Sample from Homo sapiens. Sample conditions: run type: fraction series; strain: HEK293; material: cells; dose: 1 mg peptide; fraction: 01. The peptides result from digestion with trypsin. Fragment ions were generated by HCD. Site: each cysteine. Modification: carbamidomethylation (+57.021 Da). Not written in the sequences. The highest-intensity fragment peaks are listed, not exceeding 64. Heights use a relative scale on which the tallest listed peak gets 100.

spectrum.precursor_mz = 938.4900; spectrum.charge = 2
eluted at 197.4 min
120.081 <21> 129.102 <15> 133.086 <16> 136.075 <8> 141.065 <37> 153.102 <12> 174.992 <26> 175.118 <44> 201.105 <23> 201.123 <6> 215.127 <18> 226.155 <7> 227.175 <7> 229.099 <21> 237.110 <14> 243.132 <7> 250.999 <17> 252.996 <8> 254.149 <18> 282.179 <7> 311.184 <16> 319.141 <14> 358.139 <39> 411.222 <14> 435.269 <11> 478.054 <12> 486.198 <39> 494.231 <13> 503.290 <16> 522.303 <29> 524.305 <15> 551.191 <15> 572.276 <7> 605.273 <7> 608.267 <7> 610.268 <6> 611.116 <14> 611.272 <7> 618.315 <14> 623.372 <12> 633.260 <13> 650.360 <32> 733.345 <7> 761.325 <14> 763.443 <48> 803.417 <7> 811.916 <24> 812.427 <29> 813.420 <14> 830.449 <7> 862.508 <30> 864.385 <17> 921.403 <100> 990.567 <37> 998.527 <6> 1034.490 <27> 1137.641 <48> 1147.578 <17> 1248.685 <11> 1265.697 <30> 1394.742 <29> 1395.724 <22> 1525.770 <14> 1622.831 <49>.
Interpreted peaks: 120.08 -> immonium F | 141.07 -> b1 | 175.12 -> y1 | 201.11 -> internal PM-CO | 226.16 -> a2 | 229.10 -> internal PM | 254.15 -> b2 | 358.14 -> internal PME | 435.27 -> y3 | 486.20 -> internal PMEQ | 522.30 -> y4 | 650.36 -> y5 | 761.33 -> internal PMEQFQ | 763.44 -> y6 | 811.92 -> y13^2 | 862.51 -> y7 | 990.57 -> y8 | 1137.64 -> y9 | 1265.70 -> y10 | 1394.74 -> y11 | 1525.77 -> y12 | 1622.83 -> y13
Likeliest peptide: (carb)-PLPMEQFQVIQSFLR
Probability: 0.99
Other contenders: none in contention
Formula: C86H134N22O23S
Calculated monoisotopic mass: 1874.9713 Da
Precursor mass error: -3.1 ppm
Share of listed intensity explained: 51%
Cleavages seen: 13 of 14
Protein: Paladin (PALD1, Q9ULE6)
Residues: 349-363
Species: Homo sapiens
Order not shown by the fragments: F13-L14